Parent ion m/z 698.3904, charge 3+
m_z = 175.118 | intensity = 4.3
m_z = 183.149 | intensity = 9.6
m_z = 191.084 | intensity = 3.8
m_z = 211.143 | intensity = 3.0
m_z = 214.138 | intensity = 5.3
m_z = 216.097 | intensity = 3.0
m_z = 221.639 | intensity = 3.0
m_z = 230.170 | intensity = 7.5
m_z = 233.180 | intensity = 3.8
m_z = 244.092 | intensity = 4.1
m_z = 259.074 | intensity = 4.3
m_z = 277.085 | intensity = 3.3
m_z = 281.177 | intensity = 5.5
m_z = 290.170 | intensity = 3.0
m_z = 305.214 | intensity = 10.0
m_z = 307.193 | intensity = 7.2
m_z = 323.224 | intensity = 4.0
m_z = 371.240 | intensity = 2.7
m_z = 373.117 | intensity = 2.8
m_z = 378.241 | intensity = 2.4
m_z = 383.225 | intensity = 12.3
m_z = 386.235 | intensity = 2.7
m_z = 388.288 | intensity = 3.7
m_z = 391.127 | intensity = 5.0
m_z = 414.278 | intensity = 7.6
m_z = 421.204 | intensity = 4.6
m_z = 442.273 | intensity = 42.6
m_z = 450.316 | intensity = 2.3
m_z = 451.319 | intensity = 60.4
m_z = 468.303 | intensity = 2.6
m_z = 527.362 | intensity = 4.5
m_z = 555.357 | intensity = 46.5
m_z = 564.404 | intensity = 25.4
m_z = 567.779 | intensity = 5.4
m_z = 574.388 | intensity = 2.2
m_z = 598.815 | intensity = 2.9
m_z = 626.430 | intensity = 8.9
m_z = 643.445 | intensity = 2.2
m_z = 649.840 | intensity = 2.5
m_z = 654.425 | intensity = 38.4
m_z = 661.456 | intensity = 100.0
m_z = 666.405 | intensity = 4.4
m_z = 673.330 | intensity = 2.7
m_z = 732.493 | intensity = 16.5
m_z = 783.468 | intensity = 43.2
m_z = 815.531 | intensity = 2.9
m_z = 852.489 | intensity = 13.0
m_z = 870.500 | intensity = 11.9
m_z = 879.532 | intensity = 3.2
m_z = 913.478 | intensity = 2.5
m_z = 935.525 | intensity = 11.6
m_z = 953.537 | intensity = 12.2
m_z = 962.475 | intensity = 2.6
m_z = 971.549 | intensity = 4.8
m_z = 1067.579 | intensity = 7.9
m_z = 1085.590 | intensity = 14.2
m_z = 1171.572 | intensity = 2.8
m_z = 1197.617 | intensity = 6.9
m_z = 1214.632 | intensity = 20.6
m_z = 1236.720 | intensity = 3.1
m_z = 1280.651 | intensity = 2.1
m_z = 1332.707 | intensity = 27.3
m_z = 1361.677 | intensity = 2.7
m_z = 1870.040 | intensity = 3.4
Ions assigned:
| m/z | ion |
|---|---|
| 183.149 | PL-CO internal |
| 211.143 | PL internal |
| 216.097 | TN internal |
| 221.639 | b1++ |
| 244.092 | NE internal |
| 259.074 | EM(+15.99)-H2O internal |
| 277.085 | EM(+15.99) internal |
| 305.214 | cleaved tag |
| 373.117 | NEM(+15.99)-H2O internal |
| 391.127 | NEM(+15.99) internal |
| 414.278 | a1 |
| 442.273 | b1 |
| 451.319 | y1 |
| 527.362 | a2 |
| 555.357 | b2 |
| 564.404 | y2 |
| 598.815 | b8-H2O++ |
| 626.430 | a3 |
| 643.445 | y3-H2O |
| 654.425 | b3 |
| 661.456 | y3 |
| 732.493 | y4 |
| 783.468 | b4 |
| 815.531 | y5-CH4SO |
| 852.489 | b5-H2O |
| 870.500 | b5 |
| 879.532 | y5 |
| 953.537 | b6-H2O |
| 971.549 | b6 |
| 1067.579 | b7-H2O |
| 1085.590 | b7 |
| 1197.617 | b8-NH3 |
| 1214.632 | b8 |
| 1361.677 | b9 |
Potential peptides:
* (+304.21)-HLVESTNEM(+15.99)APLK(+304.21) (99%)
PTMs: a TMTpro tag on the N-terminus, oxidation on M9 and a TMTpro tag on K13
Elemental formula: C79[13C]14H155N19[15N]4O28S
Mass error: +0.5 ppm
Intensity explained: 78%
Bonds covered: 12 of 12
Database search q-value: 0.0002
Protein's organism: Mus musculus

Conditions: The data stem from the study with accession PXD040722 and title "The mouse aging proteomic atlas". Material from Mus musculus was analysed. Experimental condition: strain: C57BL/6J; genotype: wild type; mixed in run: ages 6, 15, 24 and 30 months. For digestion, trypsin was used. The experiment used Orbitrap Fusion Lumos as its mass spectrometer.